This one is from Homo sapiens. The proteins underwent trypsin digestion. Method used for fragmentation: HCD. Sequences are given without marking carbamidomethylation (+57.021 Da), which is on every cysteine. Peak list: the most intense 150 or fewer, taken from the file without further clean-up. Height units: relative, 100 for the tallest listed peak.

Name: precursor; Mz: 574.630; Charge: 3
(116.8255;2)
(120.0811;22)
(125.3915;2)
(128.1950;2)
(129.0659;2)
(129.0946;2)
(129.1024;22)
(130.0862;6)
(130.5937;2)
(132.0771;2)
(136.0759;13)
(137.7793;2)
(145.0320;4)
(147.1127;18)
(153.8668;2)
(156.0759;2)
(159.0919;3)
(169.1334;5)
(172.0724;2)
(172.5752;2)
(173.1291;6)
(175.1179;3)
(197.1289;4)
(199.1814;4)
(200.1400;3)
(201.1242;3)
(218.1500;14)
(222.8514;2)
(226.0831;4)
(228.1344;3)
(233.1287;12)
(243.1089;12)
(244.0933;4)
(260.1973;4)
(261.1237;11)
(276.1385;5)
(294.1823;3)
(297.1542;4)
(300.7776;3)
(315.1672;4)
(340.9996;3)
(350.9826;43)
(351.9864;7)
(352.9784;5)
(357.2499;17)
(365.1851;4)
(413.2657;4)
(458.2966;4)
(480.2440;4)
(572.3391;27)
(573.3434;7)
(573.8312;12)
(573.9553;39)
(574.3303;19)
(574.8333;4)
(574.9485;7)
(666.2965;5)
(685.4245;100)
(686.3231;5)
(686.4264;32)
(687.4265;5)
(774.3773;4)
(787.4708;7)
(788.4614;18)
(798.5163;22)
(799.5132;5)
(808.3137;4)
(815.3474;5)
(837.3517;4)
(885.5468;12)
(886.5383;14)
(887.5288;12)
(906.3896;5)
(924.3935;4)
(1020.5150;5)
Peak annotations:
120.0811 immonium F
129.1024 y1-H2O
130.0862 y1-NH3
147.1127 y1
172.0724 internal GN
173.1291 internal SI-CO
200.1400 internal IN-CO
201.1242 internal SI
228.1344 internal IN
244.0933 internal DQ
260.1973 y2
276.1385 b2
297.1542 internal NSI-H2O
315.1672 internal NSI
357.2499 y3
458.2966 y4
572.3391 y5
573.3434 y5 isotope
666.2965 b5
685.4245 y6
686.4264 y6 isotope
687.4265 y6 2nd isotope
798.5163 y7
799.5132 y7 isotope
837.3517 b7
885.5468 y8
906.3896 b8-H2O
924.3935 b8
Sequences that fit:
#1 M(+15.99)KDQFGNSIINTPLK 90%
Molecular formula: C75H124N20O24S; Monoisotopic mass: 1720.8818 Da; Explained intensity: 51%; Backbone bonds with an ion: 10 of 14; Protein: Sentrin-specific protease 6 (SENP6, Q9GZR1); Protein positions: 405-419; Protein's organism: Homo sapiens; Neutral mass: 1720.868 Da